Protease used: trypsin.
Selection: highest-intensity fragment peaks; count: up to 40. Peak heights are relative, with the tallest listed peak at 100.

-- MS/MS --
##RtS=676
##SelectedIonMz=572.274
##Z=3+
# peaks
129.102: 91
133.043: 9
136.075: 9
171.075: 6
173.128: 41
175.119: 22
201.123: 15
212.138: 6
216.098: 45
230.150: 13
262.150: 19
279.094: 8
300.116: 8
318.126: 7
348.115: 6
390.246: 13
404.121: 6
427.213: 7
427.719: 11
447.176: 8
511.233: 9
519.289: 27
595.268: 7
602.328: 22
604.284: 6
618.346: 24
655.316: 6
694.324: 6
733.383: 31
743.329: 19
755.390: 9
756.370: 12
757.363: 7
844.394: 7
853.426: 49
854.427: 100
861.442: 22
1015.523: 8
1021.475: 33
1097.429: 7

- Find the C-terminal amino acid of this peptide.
  R, arginine.

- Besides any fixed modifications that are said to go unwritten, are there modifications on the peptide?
  Yes, it has carbamidomethylation on C7.

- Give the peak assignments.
  133.043,immonium C(cam)
136.075,immonium Y
175.119,y_1
212.138,b_2-18
230.150,b_2
390.246,y_3
404.121,internal C[+57.0215]QD
511.233,y_8^2
519.289,y_4
595.268,b_5
604.284,y_10^2
618.346,y_5
733.383,y_6
743.329,y_12^2
861.442,y_7
1021.475,y_8

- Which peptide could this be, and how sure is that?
  TKYDSVC[+57.0215]QDVESKR, probability 0.99

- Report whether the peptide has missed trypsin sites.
  2, namely after K2 and K13.

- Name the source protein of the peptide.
  Protein BZZ1 (SMACR_03228, A0A8S8ZU97), residues 158 to 171.

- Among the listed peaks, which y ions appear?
  y1, y3, y4, y5, y6, y7, y8, y10 and y12.